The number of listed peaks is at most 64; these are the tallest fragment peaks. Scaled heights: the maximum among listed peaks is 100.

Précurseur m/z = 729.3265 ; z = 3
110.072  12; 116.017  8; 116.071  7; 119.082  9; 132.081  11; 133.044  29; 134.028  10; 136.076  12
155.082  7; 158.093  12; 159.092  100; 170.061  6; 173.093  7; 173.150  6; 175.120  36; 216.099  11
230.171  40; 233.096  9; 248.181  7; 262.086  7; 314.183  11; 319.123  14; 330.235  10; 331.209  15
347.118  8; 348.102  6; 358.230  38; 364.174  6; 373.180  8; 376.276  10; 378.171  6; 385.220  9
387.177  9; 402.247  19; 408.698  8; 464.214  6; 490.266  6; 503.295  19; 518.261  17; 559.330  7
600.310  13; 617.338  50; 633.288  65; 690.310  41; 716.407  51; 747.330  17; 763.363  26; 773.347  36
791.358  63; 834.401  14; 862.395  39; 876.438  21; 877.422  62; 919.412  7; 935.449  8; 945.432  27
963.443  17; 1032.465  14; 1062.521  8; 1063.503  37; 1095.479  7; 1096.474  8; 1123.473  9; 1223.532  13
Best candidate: (tmt)-QC(cam)N(deam)GTATC(cam)WC(cam)VN(deam)TAGVR [85%] or (tmt)-QC(cam)N(deam)GTATC(cam)WC(cam)VNTAGVR at M+1 [15%]
A deamidated peptide is hard to tell from a heavier isotope of the unmodified one.
PTMs: a TMT 6/10/11-plex tag on the N-terminus, carbamidomethylation on C2, deamidation on N3, carbamidomethylation on C8, carbamidomethylation on C10 and deamidation on N12; Calculated mass: 2184.9553 Da; Precursor error: +1.1 ppm; Bonds covered: 13 of 16; Protein: Epithelial cell adhesion molecule (Epcam, Q99JW5); Precursor neutral mass: 2184.958 Da; Residues the ladder does not order: C10-N12, G15-V16
Matched peaks under the best match: 133.044 is immonium C(cam) | 155.082 is int(TA-H2O) | 158.093 is y1-NH3 | 159.092 is immonium W | 173.093 is int(TA) | 175.120 is y1 | 230.171 is cleaved tag | 262.086 is int(TC(cam)) | 314.183 is y3-NH3 | 319.123 is int(C(cam)W-CO) | 330.235 is a1 | 331.209 is y3 | 347.118 is int(C(cam)W) | 358.230 is b1 | 385.220 is y4-NH3 | 402.247 is y4 | 490.266 is a2 | 503.295 is y5 | 518.261 is b2 | 600.310 is y6-H2O | 633.288 is b3 | 690.310 is b4 | 763.363 is a5 | 773.347 is b5-H2O | 791.358 is b5 | 834.401 is a6 | 862.395 is b6 | 877.422 is y8 | 935.449 is a7 | 945.432 is b7-H2O | 963.443 is b7 | 1063.503 is y9 | 1095.479 is a8 | 1096.474 is a8 isotope | 1123.473 is b8 | 1223.532 is y10

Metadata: Species of origin: Mus musculus. Sample conditions: strain: C57BL/6J; material: pancreatic islets.